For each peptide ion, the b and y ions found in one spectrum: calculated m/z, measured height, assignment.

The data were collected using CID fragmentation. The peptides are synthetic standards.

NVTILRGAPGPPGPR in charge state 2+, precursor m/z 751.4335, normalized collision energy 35
(1327.748;90) [b14]; (1230.695;100) [b13]; (1187.701;30) [y12]
(1173.674;10) [b12]; (1076.621;80) [b11]; (1074.617;30) [y11]
(979.568;320) [b10]; (961.533;70) [y10]; (922.547;40) [b9]
(825.494;640) [b8]; (805.432;1000) [y9]; (754.457;10) [b7]
(697.436;300) [b6]; (694.412;120) [y14++]; (677.373;830) [y7]
(664.378;30) [b14++]; (644.878;110) [y13++]; (615.851;30) [b13++]
(594.354;220) [y12++]; (587.341;20) [b12++]; (580.320;50) [y6]
(541.334;60) [b5]; (538.814;20) [b11++]; (537.812;50) [y11++]
(523.299;190) [y5]; (490.288;20) [b10++]; (481.270;30) [y10++]
(461.777;10) [b9++]; (428.250;30) [b4]; (426.246;30) [y4]
(403.219;20) [y9++]; (339.190;20) [y7++]; (329.193;20) [y3]
(315.166;80) [b3]; (272.172;20) [y2]; (214.119;10) [b2]

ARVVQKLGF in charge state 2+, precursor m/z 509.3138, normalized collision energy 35
(795.520;111) [b7]; (790.482;37) [y7]; (691.414;25) [y6]
(682.436;556) [b6]; (592.345;37) [y5]; (554.341;358) [b5]
(464.287;99) [y4]; (426.282;432) [b4]; (398.264;1000) [b7++]
(341.722;25) [b6++]; (336.192;62) [y3]; (327.214;37) [b3]
(228.146;37) [b2]; (223.108;99) [y2]; (166.086;74) [y1]

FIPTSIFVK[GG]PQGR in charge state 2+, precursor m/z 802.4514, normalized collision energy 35
(1429.784;10) [b12]; (1343.743;40) [y11]; (1246.690;20) [y10]
(1147.651;140) [b9]; (1145.643;40) [y9]; (1058.611;30) [y8]
(945.526;200) [y7]; (905.513;50) [b8]; (728.917;20) [y12++]
(715.396;20) [b12++]; (699.390;160) [y5]; (686.885;10) [b11++]
(672.375;1000) [y11++]; (659.376;60) [b6]; (623.849;80) [y10++]
(622.856;20) [b10++]; (573.325;20) [y9++]; (546.292;30) [b5]
(459.260;20) [b4]; (457.252;260) [y4]; (358.213;20) [b3]
(261.160;10) [b2]

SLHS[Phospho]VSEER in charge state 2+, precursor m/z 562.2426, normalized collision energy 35
(949.366;30) [b8]; (923.362;30) [y7]; (820.324;40) [b7]
(786.303;150) [y6]; (691.281;20) [b6]; (619.305;90) [y5]
(604.249;20) [b5]; (520.236;280) [y4]; (518.727;40) [y8++]
(505.181;130) [b4]; (475.187;20) [b8++]; (462.185;1000) [y7++]
(433.204;80) [y3]; (346.144;10) [b6++]; (338.182;100) [b3]
(304.162;280) [y2]; (302.628;30) [b5++]; (201.123;10) [b2]
(175.119;60) [y1]

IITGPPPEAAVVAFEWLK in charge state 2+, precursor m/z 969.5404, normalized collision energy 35
(1711.905;40) [y16]; (1610.858;40) [y15]; (1553.836;140) [y14]
(1492.805;30) [b15]; (1456.783;190) [y13]; (1363.762;30) [b14]
(1359.731;80) [y12]; (1216.694;30) [b13]; (1145.656;60) [b12]
(1133.635;50) [y10]; (1062.598;80) [y9]; (1046.588;40) [b11]
(991.561;80) [y8]; (947.520;50) [b10]; (912.998;50) [y17++]
(892.493;110) [y7]; (876.483;30) [b9]; (856.456;1000) [y16++]
(805.445;260) [b8]; (793.424;140) [y6]; (777.422;670) [y14++]
(728.895;120) [y13++]; (722.387;60) [y5]; (680.369;20) [y12++]
(631.843;10) [y11++]; (579.350;10) [b6]; (575.319;40) [y4]
(482.297;10) [b5]; (446.276;30) [y3]; (385.245;20) [b4]

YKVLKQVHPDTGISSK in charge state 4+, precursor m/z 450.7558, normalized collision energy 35
(804.410;71) [y8]; (783.936;20) [b14++]; (754.925;31) [y14++]
(740.420;112) [b13++]; (707.357;82) [y7]; (705.391;163) [y13++]
(683.878;469) [b12++]; (655.367;31) [b11++]; (648.849;71) [y12++]
(632.413;51) [b5]; (604.843;41) [b10++]; (592.330;224) [y6]
(584.801;102) [y11++]; (551.970;143) [b15+++]; (547.329;61) [b9++]
(546.318;377) [y15+++]; (522.959;51) [b14+++]; (520.772;61) [y10++]
(504.318;428) [b4]; (503.619;245) [y14+++]; (498.803;602) [b8++]
(493.949;41) [b13+++]; (491.282;306) [y5]; (471.238;92) [y9++]
(456.254;10) [b12+++]; (437.247;235) [b11+++]; (434.261;153) [y4]
(432.902;163) [y12+++]; (403.564;775) [b10+++]; (402.709;1000) [y8++]
(391.234;61) [b3]; (390.203;71) [y11+++]; (380.739;41) [b6++]
(365.222;20) [b9+++]; (347.517;10) [y10+++]; (332.871;41) [b8+++]
(321.177;194) [y3]; (316.710;61) [b5++]; (314.494;20) [y9+++]
(296.669;31) [y6++]; (292.166;112) [b2]; (287.185;31) [b7+++]
(254.162;20) [b6+++]; (234.145;31) [y2]; (217.634;20) [y4++]
(147.113;51) [y1]

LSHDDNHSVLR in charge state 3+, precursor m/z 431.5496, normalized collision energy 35
(682.279;42) [b6]; (590.279;375) [y10++]; (568.236;417) [b5]
(559.765;146) [b10++]; (546.763;1000) [y9++]; (503.223;313) [b9++]
(478.233;375) [y8++]; (474.303;479) [y4]; (453.689;62) [b8++]
(453.209;188) [b4]; (410.173;437) [b7++]; (387.271;333) [y3]
(363.206;958) [y6++]; (338.182;62) [b3]; (306.185;104) [y5++]
(288.203;62) [y2]; (201.123;104) [b2]; (175.119;42) [y1]
(144.605;21) [y2++]

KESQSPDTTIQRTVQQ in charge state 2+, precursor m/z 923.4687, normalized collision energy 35
(1717.835;40) [y15]; (1699.861;30) [b15]; (1588.792;160) [y14]
(1571.802;230) [b14]; (1501.760;40) [y13]; (1472.734;20) [b13]
(1373.702;380) [y12]; (1371.686;50) [b12]; (1286.670;980) [y11]
(1215.585;100) [b11]; (1189.617;90) [y10]; (1087.527;110) [b10]
(1074.590;900) [y9]; (974.443;100) [b9]; (973.543;190) [y8]
(873.395;110) [b8]; (872.495;170) [y7]; (859.421;260) [y15++]
(850.434;1000) [b15++]; (794.900;120) [y14++]; (786.405;190) [b14++]
(772.347;680) [b7]; (759.411;310) [y6]; (751.384;20) [y13++]
(736.871;50) [b13++]; (687.355;30) [y12++]; (686.347;30) [b12++]
(657.320;20) [b6]; (643.839;40) [y11++]; (631.352;210) [y5]
(560.267;90) [b5]; (475.251;10) [y4]; (473.235;40) [b4]
(345.177;50) [b3]; (275.135;10) [y2]

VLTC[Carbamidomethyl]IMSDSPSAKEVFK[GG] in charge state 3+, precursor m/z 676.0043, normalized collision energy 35
(1308.643;10) [y11]; (1262.576;10) [b12]; (1106.584;20) [y9]
(1019.552;70) [y8]; (1007.454;70) [b9]; (963.969;60) [y16++]
(922.499;60) [y7]; (920.422;70) [b8]; (907.427;1000) [y15++]
(883.429;160) [b16++]; (856.903;430) [y14++]; (835.467;40) [y6]
(809.894;170) [b15++]; (805.395;40) [b7]; (776.887;270) [y13++]
(764.430;90) [y5]; (760.360;170) [b14++]; (720.345;590) [y12++]
(718.363;60) [b6]; (695.839;20) [b13++]; (654.825;360) [y11++]
(636.335;60) [y4]; (611.309;50) [y10++]; (587.322;130) [b5]
(553.796;410) [y9++]; (510.280;270) [y8++]; (507.293;50) [y3]
(474.238;40) [b4]; (418.237;20) [y6++]; (408.224;340) [y2]
(382.719;20) [y5++]; (314.207;60) [b3]; (261.156;290) [y1]
(213.160;100) [b2]

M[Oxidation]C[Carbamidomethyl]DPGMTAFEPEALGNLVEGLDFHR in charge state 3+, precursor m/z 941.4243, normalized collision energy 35
(1666.855;20) [y15]; (1369.722;20) [y12]; (1338.115;30) [y24++]
(1324.577;20) [b24++]; (1258.100;120) [y23++]; (1256.638;50) [y11]
(1200.586;1000) [y22++]; (1199.617;20) [y10]; (1156.411;110) [b10]
(1152.060;70) [y21++]; (1123.549;50) [y20++]; (1058.029;280) [y19++]
(1027.368;50) [b9]; (1007.505;110) [y18++]; (972.490;180) [y8]
(898.452;60) [y16++]; (880.300;60) [b8]; (873.421;80) [y7]
(833.931;180) [y15++]; (809.263;40) [b7]; (744.379;80) [y6]
(720.883;20) [y13++]; (708.215;100) [b6]; (687.357;20) [y5]
(628.823;40) [y11++]; (577.174;10) [b5]; (574.273;50) [y4]
(459.246;40) [y3]; (423.100;130) [b3]; (308.073;40) [b2]

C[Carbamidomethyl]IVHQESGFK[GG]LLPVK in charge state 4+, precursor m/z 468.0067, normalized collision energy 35
(1058.472;70) [b9]; (911.404;90) [b8]; (854.991;10) [y14++]
(854.383;20) [b7]; (812.419;20) [b13++]; (811.540;10) [y6]
(767.350;40) [b6]; (763.893;30) [b12++]; (748.915;30) [y12++]
(707.351;150) [b11++]; (680.385;10) [y11++]; (650.809;190) [b10++]
(638.308;20) [b5]; (616.356;40) [y10++]; (574.971;70) [b14+++]
(570.330;260) [y14+++]; (569.402;610) [y5]; (551.835;40) [y9++]
(541.949;140) [b13+++]; (532.635;670) [y13+++]; (529.740;190) [b9++]
(510.249;1000) [b4]; (508.319;30) [y8++]; (499.612;60) [y12+++]
(479.808;30) [y7++]; (471.903;60) [b11+++]; (456.318;800) [y4]
(453.926;770) [y11+++]; (434.208;980) [b10+++]; (427.695;70) [b7++]
(411.240;40) [y10+++]; (406.274;270) [y6++]; (384.179;80) [b6++]
(373.190;40) [b3]; (368.225;10) [y9+++]; (343.234;980) [y3]
(339.215;20) [y8+++]; (319.658;40) [b5++]; (285.205;10) [y5++]
(274.122;100) [b2]; (255.628;30) [b4++]; (246.181;230) [y2]
(228.663;60) [y4++]; (172.121;10) [y3++]; (147.113;70) [y1]

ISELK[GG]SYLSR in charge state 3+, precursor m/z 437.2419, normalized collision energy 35
(935.483;20) [b7]; (772.420;30) [b6]; (685.388;70) [b5]
(625.330;220) [y5]; (598.817;370) [y9++]; (555.301;240) [y8++]
(538.298;180) [y4]; (524.787;110) [b8++]; (490.780;80) [y7++]
(468.245;270) [b7++]; (443.250;140) [b4]; (386.714;50) [b6++]
(375.235;1000) [y3]; (343.198;100) [b5++]; (330.166;170) [b3]
(313.169;60) [y5++]; (269.653;60) [y4++]; (262.151;250) [y2]
(201.123;90) [b2]; (188.121;20) [y3++]; (175.119;30) [y1]